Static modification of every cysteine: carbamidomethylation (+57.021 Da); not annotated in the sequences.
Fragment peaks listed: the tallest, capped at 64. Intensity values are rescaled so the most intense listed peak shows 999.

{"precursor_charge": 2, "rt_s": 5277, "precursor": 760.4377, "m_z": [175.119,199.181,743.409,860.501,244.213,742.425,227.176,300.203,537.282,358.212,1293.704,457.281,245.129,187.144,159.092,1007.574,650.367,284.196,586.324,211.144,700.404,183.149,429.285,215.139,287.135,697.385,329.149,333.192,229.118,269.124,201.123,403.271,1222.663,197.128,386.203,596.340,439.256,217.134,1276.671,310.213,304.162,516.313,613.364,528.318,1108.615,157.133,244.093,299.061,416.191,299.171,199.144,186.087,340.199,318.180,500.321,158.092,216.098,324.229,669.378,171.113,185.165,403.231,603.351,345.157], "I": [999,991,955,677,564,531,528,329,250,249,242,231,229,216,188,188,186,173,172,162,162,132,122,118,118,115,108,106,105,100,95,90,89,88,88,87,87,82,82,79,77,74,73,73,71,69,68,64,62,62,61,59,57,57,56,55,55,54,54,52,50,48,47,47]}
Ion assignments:
  333.19 y2
  537.28 y4
  650.37 y5
  860.50 y7
  1007.57 y8
  1108.62 y9
  1222.66 y10
  1293.70 y11
  227.18 b2
  1276.67 y11-NH3
  199.18 a2
  269.12 int(ANT-H2O)
  284.20 int(IIG)
  287.14 int(ANT)
  299.17 int(IAN)
  318.18 int(IGF)
  324.23 int(PII)
  358.21 int(FPI)
  528.32 int(PIIGF)
  159.09 immonium W
First choice: IIANTFPIIGFWK
Estimated probability: 99%
Mods: none; Elemental formula: C77H114N16O16; Monoisotopic mass: 1518.8599 Da; Error: +0.6 ppm; Share of listed intensity explained: 39%; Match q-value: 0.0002; Protein's organism: Entamoeba histolytica; Order taken from the database: P7-I8, G10-F11, W12-K13

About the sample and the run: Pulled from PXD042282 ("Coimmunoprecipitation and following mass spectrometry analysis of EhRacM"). Source species: Entamoeba histolytica HM-1:IMSS. Conditions of this sample: strain: HM-1:IMSS; material: trophozoites; genotype: empty vector (pEhEx-HA mock); treatment: DSP crosslinking; medium: BIS medium; extract: anti-HA co-immunoprecipitation eluate. Cleavage enzyme: trypsin. Run on Orbitrap Fusion Lumos.